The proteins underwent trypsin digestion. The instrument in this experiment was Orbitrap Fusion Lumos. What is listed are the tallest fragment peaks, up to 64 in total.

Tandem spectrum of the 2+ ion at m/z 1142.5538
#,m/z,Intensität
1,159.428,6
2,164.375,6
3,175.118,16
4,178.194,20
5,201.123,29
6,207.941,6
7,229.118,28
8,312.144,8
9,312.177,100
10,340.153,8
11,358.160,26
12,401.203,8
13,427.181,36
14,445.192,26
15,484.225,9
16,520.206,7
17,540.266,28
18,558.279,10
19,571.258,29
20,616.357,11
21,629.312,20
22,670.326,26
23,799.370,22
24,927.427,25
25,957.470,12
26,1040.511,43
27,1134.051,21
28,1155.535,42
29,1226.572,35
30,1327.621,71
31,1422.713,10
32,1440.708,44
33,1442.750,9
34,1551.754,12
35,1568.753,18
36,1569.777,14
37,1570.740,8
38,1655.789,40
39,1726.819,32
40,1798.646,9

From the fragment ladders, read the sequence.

Taking the precursor at m/z 1142.5538 with its charge of 2+, we get a neutral mass of 2283.093 Da.

y ions, from the C-terminus, starting at water plus a proton (19.018):
y1 175.118: +156.100 = R
y2 312.177: +137.059 = H
y4 484.225: +172.048 = a gap, perhaps D + G
y5 571.258: +87.033 = S
y6 670.326: +99.068 = V
y7 799.370: +129.044 = E
y8 927.427: +128.057 = Q
y9 1040.511: +113.084 = L/I
y10 1155.535: +115.024 = D
y11 1226.572: +71.037 = A
y12 1327.621: +101.049 = T
y13 1440.708: +113.087 = L/I
y14 1568.753: +128.045 = Q
y15 1655.789: +87.036 = S
y16 1726.819: +71.030 = A
The whole peptide (MH+) lies 557.28 above the last y ion, matching a gap of unknown composition

b series, reading in from the N-terminus, initial value a proton (1.007):
b2 229.118: +228.111 = a gap, perhaps D + L/I, or E + V, or M + P
b3 358.160: +129.042 = E
b4 445.192: +87.032 = S
b5 558.279: +113.087 = L/I
b6 629.312: +71.033 = A

Result: [228.111]ESLASQLTADLQEVS[172.048]HR, incomplete where a mass is shown. Mass does not tell L from I, so L stands for either.

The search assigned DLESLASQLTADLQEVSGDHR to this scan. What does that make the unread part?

The gap of 228.111 is DL, calculated 228.111.
The gap of 172.048 is GD, calculated 172.048.
The whole peptide comes to 2283.098 Da, against 2283.093 measured.

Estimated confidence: 0.99
Assigned peaks:
y2	312.177
y12	1327.621
y13	1440.708
y9	1040.511
y10	1155.535
y15	1655.789
b4-H2O	427.181
y11	1226.572
y16	1726.819
a2	201.123
y5	571.258
b5-H2O	540.266
b2	229.118
b4	445.192
y6	670.326
b3	358.160
y8	927.427
y7	799.370
precursor-NH3^2	1134.051
b6	629.312
y14	1568.753
y1	175.118
b5	558.279
y4	484.225
internal-ESLA	401.203
b3-H2O	340.153